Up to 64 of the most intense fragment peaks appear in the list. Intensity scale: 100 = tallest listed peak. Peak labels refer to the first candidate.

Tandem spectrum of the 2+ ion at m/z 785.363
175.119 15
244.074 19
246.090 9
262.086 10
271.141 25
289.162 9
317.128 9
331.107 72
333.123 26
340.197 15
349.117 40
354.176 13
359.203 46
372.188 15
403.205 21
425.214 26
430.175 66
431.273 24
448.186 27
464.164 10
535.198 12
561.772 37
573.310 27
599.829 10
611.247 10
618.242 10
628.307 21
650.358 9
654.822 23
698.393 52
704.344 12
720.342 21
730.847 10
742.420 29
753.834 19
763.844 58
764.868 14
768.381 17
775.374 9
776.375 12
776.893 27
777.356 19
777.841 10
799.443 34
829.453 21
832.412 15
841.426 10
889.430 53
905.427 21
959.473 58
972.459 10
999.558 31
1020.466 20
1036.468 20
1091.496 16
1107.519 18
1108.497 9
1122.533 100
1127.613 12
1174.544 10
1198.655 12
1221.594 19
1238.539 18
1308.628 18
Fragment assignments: 175.119 is y1, 359.203 is y3, 698.393 is y6, 799.443 is y7, 959.473 is y8, 1122.533 is y9, 561.772 is y9^2, 1221.594 is y10, 1308.628 is y11, 654.822 is y11^2, 720.342 is y12^2, 262.086 is b2, 349.117 is b3, 448.186 is b4, 611.247 is b5, 244.074 is b2-18, 331.107 is b3-18, 430.175 is b4-18, 340.197 is int(PNK)
Peptide candidates:
1. [Carbamyl]-SMSVYC[Carbamidomethyl]TPNKPSR, probability 99%
Chemical formula: C64H104N20O22S2
Cleavages seen: 9 of 12
Taxon: Homo sapiens
Precursor neutral mass: 1568.711 Da
Residues the ladder does not order: P8-K10, P11-S12

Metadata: Sampled organism(s): Homo sapiens. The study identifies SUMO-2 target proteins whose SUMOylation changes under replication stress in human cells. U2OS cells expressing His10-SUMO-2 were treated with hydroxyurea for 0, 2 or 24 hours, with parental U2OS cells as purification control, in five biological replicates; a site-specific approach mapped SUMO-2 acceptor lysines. Recorded for this sample: strain: U2OS; treatment: hydroxyurea; time: 2 h; extract: His10-SUMO-2 conjugate purification (denaturing). Proteins were subjected to digestion with trypsin. For these spectra the fragmentation method was HCD.